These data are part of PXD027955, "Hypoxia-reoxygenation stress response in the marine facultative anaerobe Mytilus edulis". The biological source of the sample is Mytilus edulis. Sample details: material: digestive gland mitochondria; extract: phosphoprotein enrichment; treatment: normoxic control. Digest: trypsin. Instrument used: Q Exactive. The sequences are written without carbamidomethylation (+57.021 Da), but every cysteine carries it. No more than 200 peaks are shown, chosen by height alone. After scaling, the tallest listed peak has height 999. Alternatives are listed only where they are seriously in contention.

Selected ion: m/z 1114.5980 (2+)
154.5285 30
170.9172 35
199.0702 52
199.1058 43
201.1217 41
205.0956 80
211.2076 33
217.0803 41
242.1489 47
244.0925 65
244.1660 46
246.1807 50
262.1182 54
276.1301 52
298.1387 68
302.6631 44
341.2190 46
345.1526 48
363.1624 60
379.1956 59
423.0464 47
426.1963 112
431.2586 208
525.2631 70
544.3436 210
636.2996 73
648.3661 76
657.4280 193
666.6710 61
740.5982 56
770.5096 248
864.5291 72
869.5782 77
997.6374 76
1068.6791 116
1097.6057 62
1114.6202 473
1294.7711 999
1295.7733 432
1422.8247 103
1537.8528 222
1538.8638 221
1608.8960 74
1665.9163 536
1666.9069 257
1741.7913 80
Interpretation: FGASSLGADQPEAQVLLINAVK (prob. 0.99)
Mods: none; Calculated mass: 2227.1848 Da; Share of listed intensity explained: 77%; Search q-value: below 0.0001; From protein: TLN (MEDL_3170, A0A8S3PY79); Residues: 448-469; Taxon: Mytilus edulis; Precursor neutral mass: 2227.181 Da
Matched peaks: 201.1217 -> SL internal; 205.0956 -> b2; 242.1489 -> LGA internal; 244.0925 -> DQ internal; 246.1807 -> y2; 276.1301 -> b3; 298.1387 -> PEA internal; 341.2190 -> QVL internal; 345.1526 -> b4-H2O; 363.1624 -> b4; 426.1963 -> QPEA internal; 431.2586 -> y4; 525.2631 -> PEAQV internal; 544.3436 -> y5; 657.4280 -> y6; 770.5096 -> y7; 869.5782 -> y8; 997.6374 -> y9; 1068.6791 -> y10; 1294.7711 -> y12; 1295.7733 -> y12 M+1; 1422.8247 -> y13; 1537.8528 -> y14; 1538.8638 -> y14 M+1; 1608.8960 -> y15; 1665.9163 -> y16; 1666.9069 -> y16 M+1